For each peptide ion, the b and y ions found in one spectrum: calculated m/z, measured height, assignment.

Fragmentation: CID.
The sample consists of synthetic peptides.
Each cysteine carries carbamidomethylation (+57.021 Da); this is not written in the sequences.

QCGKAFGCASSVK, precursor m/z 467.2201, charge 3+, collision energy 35
147.113 6 y1
326.160 11 y6^2
333.213 6 y3
354.671 22 y7^2
375.174 17 b7^2
420.245 22 y4
428.205 17 y8^2
455.189 33 b8^2
491.282 33 y5
527.771 11 y10^2
556.282 100 y11^2
627.274 11 b12^2
636.297 11 y12^2
651.313 22 y6
708.334 28 y7

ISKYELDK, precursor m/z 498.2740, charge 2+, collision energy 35
147.113 5 y1
201.123 11 b2
246.644 4 b4^2
252.637 2 y4^2
262.140 11 y2
311.166 3 b5^2
329.218 5 b3
334.169 4 y5^2
375.224 24 y3
398.216 87 y6^2
425.221 9 b7^2
441.732 100 y7^2
492.282 18 b4
504.266 5 y4
621.324 10 b5
667.330 81 y5
734.408 9 b6
795.425 55 y6
849.435 31 b7
882.457 50 y7

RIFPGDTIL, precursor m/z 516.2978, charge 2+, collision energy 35
245.186 2 y2
270.192 1 b2
394.208 6 b7^2
417.261 20 b3
450.751 100 b8^2
615.335 19 y6
686.362 2 b6
787.410 25 b7
900.494 14 b8

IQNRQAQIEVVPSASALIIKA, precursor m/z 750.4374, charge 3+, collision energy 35
242.150 1 b2
331.234 3 y3
420.228 2 b7^2
444.318 3 y4
476.770 4 b8^2
485.800 20 y10^2
512.294 5 b4
535.334 5 y11^2
541.291 19 b9^2
557.402 2 y5
584.869 6 y12^2
590.825 79 b10^2
628.439 4 y6
640.353 87 b5
649.390 2 y13^2
688.886 31 b12^2
705.932 7 y14^2
711.390 4 b6
715.471 13 y7
732.402 6 b13^2
769.961 2 y15^2
786.508 3 y8
805.480 2 y16^2
811.436 3 b15^2
839.448 6 b7
846.955 3 b16^2
869.509 6 y17^2
873.540 4 y9
903.497 11 b17^2
947.560 2 y18^2
952.532 5 b8
960.039 3 b18^2
970.593 100 y10
1004.581 3 y19^2
1016.581 35 b19^2
1069.662 10 y11
1081.575 3 b9
1168.730 3 y12
1180.643 3 b10
1279.712 8 b11
1297.773 1 y13

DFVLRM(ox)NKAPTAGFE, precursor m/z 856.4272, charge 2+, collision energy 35
263.103 8 b2
295.129 7 y2
362.171 5 b3
410.714 17 y8^2
423.187 5 y4
446.721 5 b7^2
475.255 3 b4
524.235 3 y5
541.253 3 y10^2
546.287 7 b9^2
594.813 2 b10^2
619.303 7 y11^2
621.288 100 y6
631.356 15 b5
645.337 8 b11^2
675.845 10 y12^2
680.856 17 b12^2
692.325 37 y7
709.366 27 b13^2
725.380 29 y13^2
778.392 12 b6
782.901 95 b14^2
798.914 85 y14^2
820.420 14 y8
892.435 14 b7
934.463 8 y9
1020.530 32 b8
1081.498 5 y10
1091.567 75 b9
1188.619 3 b10
1237.599 5 y11
1289.667 3 b11
1350.683 7 y12
1417.726 3 b13
1449.752 2 y13

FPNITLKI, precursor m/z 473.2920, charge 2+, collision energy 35
245.128 28 b2
260.197 14 y2
351.231 4 y6^2
359.171 8 b3
373.281 6 y3
399.758 100 y7^2
407.745 28 b7^2
573.303 5 b5
587.413 10 y5
686.387 33 b6
701.456 38 y6
798.508 17 y7
814.482 25 b7

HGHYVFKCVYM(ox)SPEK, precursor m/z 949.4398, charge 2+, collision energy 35
332.147 4 b3
373.208 11 y3
460.240 7 y4
495.210 6 b4
515.240 2 b8^2
594.278 16 b5
607.276 7 y5
646.306 2 b10^2
702.339 2 y11^2
719.823 7 b11^2
741.347 21 b6
763.339 5 b12^2
770.339 11 y6
783.870 9 y12^2
811.866 7 b13^2
852.400 100 y13^2
869.407 18 y7
876.387 20 b14^2
880.910 37 y14^2
1029.438 23 y8
1128.541 14 b9
1157.533 13 y9
1291.604 7 b10
1304.601 26 y10
1403.670 20 y11
1438.640 5 b11
1525.672 6 b12
1566.733 14 y12
1703.792 4 y13
1760.813 1 y14

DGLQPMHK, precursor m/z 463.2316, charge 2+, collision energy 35
147.113 3 y1
173.056 2 b2
284.172 5 y2
286.140 24 b3
320.665 2 y5^2
377.207 6 y6^2
405.718 70 y7^2
414.198 9 b4
415.212 4 y3
512.265 100 y4
640.324 18 y5
642.292 4 b6
753.408 2 y6
779.350 12 b7

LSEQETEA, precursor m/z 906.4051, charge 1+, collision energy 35
458.225 4 b4
577.246 4 y5
587.267 19 b5
688.315 25 b6
706.289 8 y6
793.321 4 y7
817.357 100 b7

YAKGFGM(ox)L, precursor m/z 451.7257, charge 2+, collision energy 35
132.102 11 y1
235.108 36 b2
279.137 5 y2
334.675 6 y6^2
336.159 14 y3
363.203 9 b3
386.178 100 b7^2
420.224 85 b4
483.227 3 y4
540.249 11 y5
567.293 20 b5
624.314 7 b6
668.344 91 y6
739.381 16 y7
771.349 46 b7

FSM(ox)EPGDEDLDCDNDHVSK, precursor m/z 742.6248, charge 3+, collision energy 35
235.108 2 b2
333.213 1 y3
382.143 3 b3
470.272 4 y4
487.703 4 y8^2
511.186 12 b4
545.217 2 y9^2
585.299 2 y5
601.759 6 y10^2
659.272 3 y11^2
665.260 6 b6
699.342 7 y6
723.794 2 y12^2
780.287 2 b7
781.307 2 y13^2
809.818 4 y14^2
814.369 2 y7
858.344 100 y15^2
922.866 17 y16^2
947.331 2 b16^2
974.400 4 y8
996.865 19 b17^2
1024.356 3 b9
1039.899 7 y18^2
1089.427 2 y9
1137.440 1 b10
1202.511 1 y10
1252.467 1 b11

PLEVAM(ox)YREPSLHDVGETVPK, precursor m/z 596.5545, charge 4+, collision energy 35
211.144 3 b2
244.166 7 y2
340.187 3 b3
439.255 2 b4
444.282 2 y4
491.254 4 y9^2
513.926 7 b13^3
552.268 19 b14^3
553.271 5 b9^2
576.297 4 y15^3
585.291 6 b15^3
630.346 7 y6
639.838 6 y12^2
645.313 2 b11^2
647.312 6 b17^3
648.988 6 y17^3
680.995 6 b18^3
682.010 10 y18^3
701.855 4 b12^2
704.359 8 y13^2
714.018 2 b19^3
725.025 100 y19^3
729.414 6 y7
762.719 23 y20^3
770.385 1 b13^2
827.898 1 b14^2
844.441 9 y8
972.978 2 y17^2
981.500 1 y9
1020.988 4 b18^2
1022.512 3 y18^2

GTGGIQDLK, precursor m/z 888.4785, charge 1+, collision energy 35
260.197 10 y2
273.119 3 b4
375.224 25 y3
386.203 19 b5
503.282 43 y4
514.262 19 b6
616.366 12 y5
629.289 96 b7
673.388 29 y6
730.409 94 y7
742.373 100 b8
831.457 6 y8

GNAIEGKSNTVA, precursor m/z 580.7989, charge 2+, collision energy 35
189.123 2 y2
243.109 7 b3
310.174 2 y6^2
356.193 10 b4
485.235 11 b5
486.741 16 b10^2
491.246 2 y5
495.267 2 y10^2
536.275 100 b11^2
542.257 2 b6
552.288 2 y11^2
619.341 2 y6
670.352 6 b7
676.362 18 y7
757.384 5 b8
805.405 29 y8
871.427 2 b9
918.489 6 y9
972.474 15 b10
989.526 2 y10